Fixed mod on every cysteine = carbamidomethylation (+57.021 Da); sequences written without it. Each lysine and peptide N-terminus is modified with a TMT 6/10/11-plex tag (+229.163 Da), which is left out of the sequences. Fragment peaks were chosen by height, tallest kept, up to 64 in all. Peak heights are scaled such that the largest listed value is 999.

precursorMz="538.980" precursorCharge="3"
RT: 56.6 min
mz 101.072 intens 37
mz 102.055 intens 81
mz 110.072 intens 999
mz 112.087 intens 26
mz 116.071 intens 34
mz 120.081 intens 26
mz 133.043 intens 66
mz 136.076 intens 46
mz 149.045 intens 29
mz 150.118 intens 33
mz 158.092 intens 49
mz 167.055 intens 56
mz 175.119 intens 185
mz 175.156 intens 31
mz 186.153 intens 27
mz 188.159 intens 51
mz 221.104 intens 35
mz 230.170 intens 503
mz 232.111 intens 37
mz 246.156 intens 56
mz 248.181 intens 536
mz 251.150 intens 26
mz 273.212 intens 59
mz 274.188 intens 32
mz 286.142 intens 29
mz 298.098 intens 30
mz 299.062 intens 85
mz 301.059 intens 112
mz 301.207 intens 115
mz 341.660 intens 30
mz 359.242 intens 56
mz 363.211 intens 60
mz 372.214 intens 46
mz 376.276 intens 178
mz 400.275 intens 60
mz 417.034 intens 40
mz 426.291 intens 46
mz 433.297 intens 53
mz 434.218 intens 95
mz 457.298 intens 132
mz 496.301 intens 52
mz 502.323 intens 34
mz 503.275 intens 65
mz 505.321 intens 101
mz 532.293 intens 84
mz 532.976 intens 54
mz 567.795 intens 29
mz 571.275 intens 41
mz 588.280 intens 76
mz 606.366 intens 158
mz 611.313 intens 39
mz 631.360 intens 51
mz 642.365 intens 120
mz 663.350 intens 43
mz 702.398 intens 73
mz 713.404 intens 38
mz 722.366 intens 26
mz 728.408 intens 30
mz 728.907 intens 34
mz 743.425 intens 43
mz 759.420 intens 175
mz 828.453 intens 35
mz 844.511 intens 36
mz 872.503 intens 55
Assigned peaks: y(1) +K (376.276), y(2) +E (505.321), y(3) +T (606.366), y(4) +H (743.425), y(4)^2 (372.214), b(3) +SNT (532.293), b(4) +V (631.360), b(5) +A (702.398), b(6) +G (759.420), b(7) +I (872.503), y(4)-18^2 (363.211), a(7) (844.511), precursor-18^3 (532.976), immonium E (102.055), immonium H (110.072), intact tag (230.170)
First choice: SNTVAGIHTEK
Match probability: 0.99
Modified residues: only the fixed ones; Molecular formula: C64[13C]8H121N17[15N]2O22; Theoretical neutral mass: 1613.9143 Da; Intensity explained: 47%; Backbone bonds with an ion: 8 of 10; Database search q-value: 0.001; Organism: Bos taurus

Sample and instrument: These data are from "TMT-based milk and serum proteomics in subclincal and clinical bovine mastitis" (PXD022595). Organism of origin: Bos taurus. Protein cleavage by trypsin. Mass spectrometer used: Q Exactive.